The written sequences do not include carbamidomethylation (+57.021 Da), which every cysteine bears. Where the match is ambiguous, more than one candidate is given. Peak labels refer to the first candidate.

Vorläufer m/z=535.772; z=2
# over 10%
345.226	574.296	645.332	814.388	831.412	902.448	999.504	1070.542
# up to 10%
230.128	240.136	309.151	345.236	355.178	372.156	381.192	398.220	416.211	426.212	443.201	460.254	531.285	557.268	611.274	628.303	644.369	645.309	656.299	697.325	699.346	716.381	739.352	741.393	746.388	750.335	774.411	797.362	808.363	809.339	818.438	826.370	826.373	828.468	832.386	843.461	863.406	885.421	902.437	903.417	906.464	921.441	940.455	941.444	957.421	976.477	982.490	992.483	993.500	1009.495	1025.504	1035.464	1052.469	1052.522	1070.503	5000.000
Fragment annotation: 345.23 (y3); 460.25 (y4); 574.30 (y5); 645.33 (y6); 831.41 (y7); 416.21 (y7++); 902.45 (y8); 999.50 (y9); 240.14 (b3); 426.21 (b4); 797.36 (b8); 557.27 (y5-NH3); 628.30 (y6-NH3); 814.39 (y7-NH3); 885.42 (y8-NH3); 982.49 (y9-NH3); 398.22 (a4); 1070.54 (prec); 355.18 (internal PAW)
Candidates:
- APAWANDAVR (very strong, 99%)
Modified residues: none; Elemental formula: C47H71N15O14; Matched intensity: 77%; Backbone bonds with an ion: 8 of 9; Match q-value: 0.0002; Residues whose order the peaks leave open: V9-R10

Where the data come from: Sample: Adineta vaga. Digestion enzyme: trypsin. Data were collected on timsTOF Pro.